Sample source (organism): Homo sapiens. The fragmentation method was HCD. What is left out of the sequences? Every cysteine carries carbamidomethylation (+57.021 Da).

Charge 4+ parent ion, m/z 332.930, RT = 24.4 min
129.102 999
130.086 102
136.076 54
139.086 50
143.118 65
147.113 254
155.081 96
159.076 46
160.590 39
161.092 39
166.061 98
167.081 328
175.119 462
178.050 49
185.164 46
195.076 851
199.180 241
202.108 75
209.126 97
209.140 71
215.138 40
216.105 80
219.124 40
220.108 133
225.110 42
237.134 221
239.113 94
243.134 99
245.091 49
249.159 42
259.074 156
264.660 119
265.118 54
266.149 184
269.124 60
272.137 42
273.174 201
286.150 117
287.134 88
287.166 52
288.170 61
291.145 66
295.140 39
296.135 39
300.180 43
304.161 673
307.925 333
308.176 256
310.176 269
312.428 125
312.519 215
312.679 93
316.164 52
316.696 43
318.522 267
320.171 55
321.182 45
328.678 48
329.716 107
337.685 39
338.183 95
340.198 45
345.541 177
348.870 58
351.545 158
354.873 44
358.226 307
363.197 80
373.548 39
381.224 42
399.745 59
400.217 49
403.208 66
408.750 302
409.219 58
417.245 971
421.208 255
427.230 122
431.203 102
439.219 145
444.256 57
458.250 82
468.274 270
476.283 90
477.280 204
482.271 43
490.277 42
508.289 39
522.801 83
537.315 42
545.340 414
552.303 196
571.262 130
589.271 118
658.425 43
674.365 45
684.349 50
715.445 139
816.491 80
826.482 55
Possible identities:
1. EM[+15.9949]VHTGLKLER: secure, 99%
Modifications: oxidation on M2
Chemical formula: C56H97N17O18S
Monoisotopic mass: 1327.6918 Da
Matched intensity: 39%
Bonds covered: 9 of 10
Organism: Homo sapiens
Residues the ladder does not order: E1-M2
Fragment ions:
417.25	y3
304.16	y2
175.12	y1
545.34	y4
358.23	y6²⁺
408.75	y7²⁺
468.27	y8-H2O²⁺
318.52	y8³⁺
477.28	y8²⁺
273.17	y4²⁺
351.55	y9³⁺
259.07	b2-H2O
715.45	y6
264.66	y4-NH3²⁺
286.15	y2-H2O
329.72	y5²⁺
209.13	y3²⁺
338.18	int. VHT
287.13	y2-NH3
816.49	y7
399.75	y7-H2O²⁺
409.22	int. HTGL
320.17	int. VHT-H2O
400.22	y3-NH3
658.43	y5
296.14	int. HTG